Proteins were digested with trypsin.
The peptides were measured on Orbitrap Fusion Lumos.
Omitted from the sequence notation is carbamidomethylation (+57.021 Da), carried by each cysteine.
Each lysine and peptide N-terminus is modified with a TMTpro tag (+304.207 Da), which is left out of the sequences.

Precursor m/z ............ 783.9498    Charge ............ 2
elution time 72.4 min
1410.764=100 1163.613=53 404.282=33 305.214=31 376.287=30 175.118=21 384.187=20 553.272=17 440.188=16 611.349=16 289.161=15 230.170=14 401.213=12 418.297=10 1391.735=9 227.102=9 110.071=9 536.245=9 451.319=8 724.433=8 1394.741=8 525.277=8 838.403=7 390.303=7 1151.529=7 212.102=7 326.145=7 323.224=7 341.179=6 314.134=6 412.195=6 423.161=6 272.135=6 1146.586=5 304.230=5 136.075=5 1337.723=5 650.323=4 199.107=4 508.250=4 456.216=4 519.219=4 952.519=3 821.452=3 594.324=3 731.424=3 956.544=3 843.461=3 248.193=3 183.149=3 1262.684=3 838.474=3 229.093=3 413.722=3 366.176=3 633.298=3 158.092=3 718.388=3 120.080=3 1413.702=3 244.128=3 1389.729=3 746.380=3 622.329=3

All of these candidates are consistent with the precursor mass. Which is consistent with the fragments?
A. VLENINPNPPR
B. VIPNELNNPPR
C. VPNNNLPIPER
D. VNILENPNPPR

Option C. How many b and y ions match? 3 for A, 3 for B, 10 for C and 3 for D.

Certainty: near certain, 99%
Marked peaks: 1163.613 [y10], 404.282 [b1], 305.214 [whole tag], 376.287 [a1], 175.118 [y1], 384.187 [y3-NH3], 553.272 [PNNNL internal], 440.188 [PNNN internal], 611.349 [y5], 401.213 [y3], 724.433 [y6], 326.145 [PNN internal], 1146.586 [y10-NH3], 650.323 [PNNNLP internal], 456.216 [NNNL internal], 952.519 [y8], 821.452 [y7-NH3], 594.324 [y5-NH3], 956.544 [b6], 843.461 [b5], 838.474 [y7], 158.092 [y1-NH3]